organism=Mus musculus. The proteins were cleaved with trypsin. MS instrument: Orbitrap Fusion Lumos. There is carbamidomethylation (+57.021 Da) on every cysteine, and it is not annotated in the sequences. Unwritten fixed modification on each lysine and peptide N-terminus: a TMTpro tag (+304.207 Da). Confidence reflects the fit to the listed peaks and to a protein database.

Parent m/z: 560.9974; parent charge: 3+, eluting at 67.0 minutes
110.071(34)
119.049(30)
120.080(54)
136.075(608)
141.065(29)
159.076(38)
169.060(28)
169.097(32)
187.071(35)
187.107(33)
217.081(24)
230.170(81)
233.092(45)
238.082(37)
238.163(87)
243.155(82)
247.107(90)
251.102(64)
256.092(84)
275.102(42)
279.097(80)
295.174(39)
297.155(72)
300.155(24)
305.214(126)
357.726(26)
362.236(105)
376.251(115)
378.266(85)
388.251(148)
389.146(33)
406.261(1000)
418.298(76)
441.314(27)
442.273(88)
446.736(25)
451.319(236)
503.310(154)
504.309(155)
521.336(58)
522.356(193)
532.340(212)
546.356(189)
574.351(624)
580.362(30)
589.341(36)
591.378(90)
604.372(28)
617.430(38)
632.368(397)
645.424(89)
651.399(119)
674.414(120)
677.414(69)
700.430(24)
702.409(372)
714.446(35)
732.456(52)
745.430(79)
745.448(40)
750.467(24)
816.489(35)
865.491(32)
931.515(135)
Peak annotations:
451.32: y(1)
522.36: y(2)
651.40: y(3)
750.47: y(4)
865.49: y(5)
589.34: y(8) 2+
376.25: b(1)
504.31: b(2)
632.37: b(3)
745.45: b(4)
816.49: b(5)
931.52: b(6)
732.46: y(4)-H2O
604.37: a(3)
300.16: LAD internal
305.21: cleaved tag
Peptide: AQQLADVEAK (high, 99%)
Modifications: only the fixed ones | Elemental formula: C61[13C]14H127N15[15N]4O23 | Theoretical neutral mass: 1679.9703 Da | Share of listed intensity explained: 24% | Bond coverage: 9 of 9 | Protein match: Major vault protein (Mvp, Q9EQK5) | Taxon: Mus musculus | Precursor neutral mass: 1679.970 Da | Stretches of unproven order: none